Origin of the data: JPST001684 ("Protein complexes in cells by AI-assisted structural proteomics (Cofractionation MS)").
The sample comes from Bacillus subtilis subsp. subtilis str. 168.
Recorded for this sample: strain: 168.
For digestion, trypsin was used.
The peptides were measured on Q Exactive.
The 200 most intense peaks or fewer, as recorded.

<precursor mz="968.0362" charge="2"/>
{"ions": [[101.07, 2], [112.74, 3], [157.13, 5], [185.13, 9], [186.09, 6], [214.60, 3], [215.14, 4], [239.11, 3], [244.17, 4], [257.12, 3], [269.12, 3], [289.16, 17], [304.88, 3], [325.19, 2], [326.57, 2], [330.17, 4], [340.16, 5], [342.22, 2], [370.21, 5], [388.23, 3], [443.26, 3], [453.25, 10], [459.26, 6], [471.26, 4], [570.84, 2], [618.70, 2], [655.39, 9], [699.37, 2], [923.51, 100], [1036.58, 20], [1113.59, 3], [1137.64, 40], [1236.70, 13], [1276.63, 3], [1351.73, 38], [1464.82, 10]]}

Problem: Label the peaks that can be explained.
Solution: 101.07 immonium Q, 157.13 a2, 185.13 b2, 186.09 internal GQ, 215.14 internal TI, 257.12 internal AGQ, 269.12 internal PGN, 289.16 y3, 330.17 internal TID, 370.21 b4, 388.23 y4, 453.25 b5-H2O, 459.26 y5, 471.26 b5, 655.39 y7, 699.37 b7, 923.51 y10, 1036.58 y11, 1137.64 y12, 1236.70 y13, 1351.73 y14, 1464.82 y15

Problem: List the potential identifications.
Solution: LAGQTIDVTLPGNPVAVGGR (prob. 0.99)

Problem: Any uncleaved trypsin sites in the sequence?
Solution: None present.

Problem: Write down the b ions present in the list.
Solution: b2, b4, b5 and b7.

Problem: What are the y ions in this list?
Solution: y3, y4, y5, y7, y10, y11, y12, y13, y14 and y15.

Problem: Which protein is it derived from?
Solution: Phenylalanine--tRNA ligase alpha subunit (pheS, P17921), residues 88 to 107.